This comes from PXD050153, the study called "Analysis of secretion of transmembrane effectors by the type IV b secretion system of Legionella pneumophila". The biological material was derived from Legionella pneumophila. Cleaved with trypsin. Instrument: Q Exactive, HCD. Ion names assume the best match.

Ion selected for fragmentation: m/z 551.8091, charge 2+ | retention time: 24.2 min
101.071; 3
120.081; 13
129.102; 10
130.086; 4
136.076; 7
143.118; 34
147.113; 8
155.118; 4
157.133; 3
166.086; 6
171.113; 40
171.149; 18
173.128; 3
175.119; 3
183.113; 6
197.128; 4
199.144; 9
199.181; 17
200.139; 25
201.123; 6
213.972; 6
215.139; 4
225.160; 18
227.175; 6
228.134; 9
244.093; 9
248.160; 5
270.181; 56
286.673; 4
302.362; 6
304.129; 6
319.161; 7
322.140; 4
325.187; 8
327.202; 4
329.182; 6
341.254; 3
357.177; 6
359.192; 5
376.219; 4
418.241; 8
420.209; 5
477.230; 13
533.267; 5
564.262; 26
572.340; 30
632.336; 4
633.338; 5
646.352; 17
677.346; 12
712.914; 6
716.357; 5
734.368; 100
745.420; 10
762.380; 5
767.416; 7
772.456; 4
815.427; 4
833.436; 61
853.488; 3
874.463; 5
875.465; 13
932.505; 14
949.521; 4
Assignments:
* 147.113 = y1
* 319.161 = y3
* 420.209 = y4
* 477.230 = y5
* 564.262 = y6
* 677.346 = y7
* 734.368 = y8
* 833.436 = y9
* 932.505 = y10
* 171.113 = b2
* 270.181 = b3
* 129.102 = y1-H2O
* 130.086 = y1-NH3
* 716.357 = y8-H2O
* 815.427 = y9-H2O
* 143.118 = a2
* 171.149 = internal VV-CO
* 173.128 = internal LS-CO
* 183.113 = internal LS-H2O
* 199.144 = internal VV
* 201.123 = internal LS
* 359.192 = internal LSGT
What it could be: {"GLVVGLSGTGDK": 0.99}
Elemental formula: C47H83N13O17; Calculated mass: 1101.6030 Da; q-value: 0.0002; Protein match: Flagellar P-ring protein (flgI, Q5ZW64); Stretches of unproven order: G1-L2, G10-D11